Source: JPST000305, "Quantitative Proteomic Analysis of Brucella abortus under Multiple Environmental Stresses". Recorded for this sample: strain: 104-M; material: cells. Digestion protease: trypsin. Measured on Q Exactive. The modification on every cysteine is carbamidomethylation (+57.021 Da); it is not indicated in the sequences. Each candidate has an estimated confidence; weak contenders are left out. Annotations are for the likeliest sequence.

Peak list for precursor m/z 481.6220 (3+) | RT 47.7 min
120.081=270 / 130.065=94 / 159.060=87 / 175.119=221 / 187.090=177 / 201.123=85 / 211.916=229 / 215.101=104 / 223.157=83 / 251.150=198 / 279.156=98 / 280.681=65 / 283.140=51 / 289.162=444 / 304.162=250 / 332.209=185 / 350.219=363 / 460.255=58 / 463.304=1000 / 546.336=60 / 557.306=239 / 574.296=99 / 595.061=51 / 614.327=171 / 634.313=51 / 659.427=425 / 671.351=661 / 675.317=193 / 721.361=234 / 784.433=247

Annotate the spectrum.
y4 460.255, y5 +P 557.306, y5++ 279.156, y6 +G 614.327, y7 +G 671.351, y8 +I 784.433, b2 +HI 251.150, b3 +V 350.219, b4 +L 463.304, b5++ +P 280.681, b6 +V 659.427, b3-H2O 332.209, a2 223.157, internal PGQ 283.140

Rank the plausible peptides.
HIVLPVIGGPGQQK - secure

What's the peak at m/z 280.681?
The peak at m/z 280.681 is assigned to b5++, which represents the first 5 residues (HIVLP), charge 2+.